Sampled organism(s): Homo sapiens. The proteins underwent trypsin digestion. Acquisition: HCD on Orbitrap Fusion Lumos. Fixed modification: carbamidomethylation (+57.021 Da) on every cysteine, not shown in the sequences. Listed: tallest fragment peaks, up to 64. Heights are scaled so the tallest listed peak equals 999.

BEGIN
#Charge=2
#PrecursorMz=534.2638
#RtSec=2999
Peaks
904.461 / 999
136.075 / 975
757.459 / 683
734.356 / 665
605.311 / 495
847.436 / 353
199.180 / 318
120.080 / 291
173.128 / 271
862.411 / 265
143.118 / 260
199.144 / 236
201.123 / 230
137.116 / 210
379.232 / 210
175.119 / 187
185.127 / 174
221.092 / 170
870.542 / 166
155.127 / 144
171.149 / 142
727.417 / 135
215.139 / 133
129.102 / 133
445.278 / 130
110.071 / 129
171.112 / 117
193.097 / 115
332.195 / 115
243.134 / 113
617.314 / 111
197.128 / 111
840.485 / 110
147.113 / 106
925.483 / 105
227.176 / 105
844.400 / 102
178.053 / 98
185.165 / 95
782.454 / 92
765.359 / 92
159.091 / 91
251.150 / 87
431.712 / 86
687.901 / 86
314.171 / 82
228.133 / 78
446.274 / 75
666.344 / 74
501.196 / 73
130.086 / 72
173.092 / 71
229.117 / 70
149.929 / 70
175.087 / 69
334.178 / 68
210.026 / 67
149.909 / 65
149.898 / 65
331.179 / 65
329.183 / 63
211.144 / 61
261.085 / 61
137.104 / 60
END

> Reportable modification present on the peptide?
Yes, specifically a heavy SILAC label on R8.

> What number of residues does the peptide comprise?
Peptide length = 8 residues.

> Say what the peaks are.
185.127: y1, 332.195: y2, 445.278: y3, 605.311: y4, 734.356: y5, 847.436: y6, 904.461: y7, 221.092: b2, 334.178: b3, 193.097: a2, 143.118: internal-GL-CO, 171.112: internal-GL, 215.139: internal-LE-CO, 243.134: internal-LE, 120.080: imm(F), 136.075: imm(Y)

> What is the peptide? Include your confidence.
- YGLECLFR[+10.0083]: 99%

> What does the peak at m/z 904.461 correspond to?
You are looking at y7 at m/z 904.461, which corresponds to the last 7 residues (GLECLFR), charge 1+.

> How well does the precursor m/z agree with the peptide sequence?
The calculated value is m/z 534.2645, and the resulting error is -1.4 ppm.

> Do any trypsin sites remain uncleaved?
No missed sites.